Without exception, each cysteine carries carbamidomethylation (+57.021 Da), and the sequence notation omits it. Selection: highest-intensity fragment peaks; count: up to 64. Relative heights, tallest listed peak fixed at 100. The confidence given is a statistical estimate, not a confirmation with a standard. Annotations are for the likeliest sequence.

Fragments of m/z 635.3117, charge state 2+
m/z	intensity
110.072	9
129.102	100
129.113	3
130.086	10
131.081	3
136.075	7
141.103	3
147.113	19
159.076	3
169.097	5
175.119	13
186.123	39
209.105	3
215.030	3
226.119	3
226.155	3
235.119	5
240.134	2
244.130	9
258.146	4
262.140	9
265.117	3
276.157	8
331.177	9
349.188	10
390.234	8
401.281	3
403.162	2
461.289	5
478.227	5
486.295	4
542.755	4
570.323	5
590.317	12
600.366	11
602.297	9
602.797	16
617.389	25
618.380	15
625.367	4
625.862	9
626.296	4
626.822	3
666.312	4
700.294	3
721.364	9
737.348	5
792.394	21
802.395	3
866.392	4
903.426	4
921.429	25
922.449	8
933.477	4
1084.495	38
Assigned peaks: 147.113 [y1 +K], 262.140 [y2 +D], 390.234 [y3 +K], 590.317 [y5 +AE], 721.364 [y6 +M], 792.394 [y7 +A], 921.429 [y8 +E], 1084.495 [y9 +Y], 542.755 [y9^2], 186.123 [b2 +GK], 349.188 [b3 +Y], 478.227 [b4 +E], 129.102 [y1-H2O], 130.086 [y1-NH3], 244.130 [y2-H2O], 903.426 [y8-H2O], 169.097 [b2-NH3], 331.177 [b3-H2O], 626.296 [precursor-H2O^2], 240.134 [internal-EK-H2O], 258.146 [internal-EK], 403.162 [internal-EAMA], 136.075 [imm. Y]
Possible identities:
#1 GKYEAMAEKDK | 99%
Mods: none
Elemental formula: C54H88N14O19S
Theoretical neutral mass: 1268.6071 Da
Precursor error: +1.4 ppm
Matched intensity: 64%
Bond coverage: 8 of 10
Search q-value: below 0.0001

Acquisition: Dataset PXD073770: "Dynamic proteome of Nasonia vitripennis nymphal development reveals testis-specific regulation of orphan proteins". This one is from Nasonia vitripennis. Proteomic profiling of heads, legs and testes of Nasonia vitripennis males across four successive pupal stages (white, red-eyed white, bicolor, black nymph), with a focus on testis differentiation. Each tissue and stage was sampled as three independent pools of 64 wasps. Protease used: trypsin. Data acquired on Q Exactive HF.